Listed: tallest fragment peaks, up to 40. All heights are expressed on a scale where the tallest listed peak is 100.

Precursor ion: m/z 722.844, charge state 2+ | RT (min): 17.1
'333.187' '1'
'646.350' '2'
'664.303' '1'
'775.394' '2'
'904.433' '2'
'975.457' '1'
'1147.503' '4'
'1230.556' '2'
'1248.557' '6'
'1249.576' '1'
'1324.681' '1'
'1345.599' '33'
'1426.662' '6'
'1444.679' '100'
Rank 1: VPTGDAEEEAIASR
Match confidence: confident
Chemical formula: C59H97N17O25
Calculated monoisotopic mass: 1443.6842 Da
Share of listed intensity explained: 95%
Cleavages seen: 8 of 13
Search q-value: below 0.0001
Organism: Periconia digitata
Residues the ladder does not order: G4-D5, E9-I11, A12-R14
Identified fragments: y3 (333.19), y6 (646.35), y13-H2O++ (664.30), y7 (775.39), y8 (904.43), y9 (975.46), y11 (1147.50), y12-H2O (1230.56), y12 (1248.56), y13 (1345.60), prec (1444.68)

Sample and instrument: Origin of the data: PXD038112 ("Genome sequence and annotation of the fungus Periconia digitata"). The sample material stems from Periconia digitata. Digestion protease: trypsin. Instrument for these spectra: timsTOF Pro.